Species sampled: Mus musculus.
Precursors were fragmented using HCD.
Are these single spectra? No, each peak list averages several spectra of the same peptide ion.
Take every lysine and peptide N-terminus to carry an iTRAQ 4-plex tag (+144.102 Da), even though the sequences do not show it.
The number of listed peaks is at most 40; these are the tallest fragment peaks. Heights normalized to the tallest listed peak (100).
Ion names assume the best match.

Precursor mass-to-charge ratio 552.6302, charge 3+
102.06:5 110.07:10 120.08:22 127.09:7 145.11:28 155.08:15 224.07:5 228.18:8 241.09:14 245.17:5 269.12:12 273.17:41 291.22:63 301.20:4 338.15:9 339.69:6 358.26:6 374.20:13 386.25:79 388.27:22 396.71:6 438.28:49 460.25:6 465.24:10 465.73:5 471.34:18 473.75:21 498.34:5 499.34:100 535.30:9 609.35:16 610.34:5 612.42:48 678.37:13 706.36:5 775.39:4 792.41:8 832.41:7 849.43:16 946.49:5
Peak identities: [(120.08, "Imm-F"), (127.09, "int(PG-CO)"), (145.11, "tag ion"), (155.08, "int(PG)"), (245.17, "a1"), (269.12, "int(PGN)"), (273.17, "b1"), (291.22, "y1"), (339.69, "y5-H3PO4^2+"), (358.26, "a2"), (386.25, "b2"), (396.71, "y6-H3PO4^2+"), (438.28, "y2"), (471.34, "a3"), (473.75, "y8-H3PO4^2+"), (499.34, "b3"), (535.30, "y3-NH3"), (609.35, "y4"), (612.42, "b4"), (678.37, "y5-H3PO4"), (792.41, "y6-H3PO4"), (849.43, "y7-H3PO4"), (946.49, "y8-H3PO4")]
Rank 1: QLILPGNS(ph)GNFK
Estimated probability: 99%
Molecular formula: C66[13C]6H119N18[15N]2O22P
Theoretical neutral mass: 1654.8687 Da
Intensity explained: 81%
Organism: Mus musculus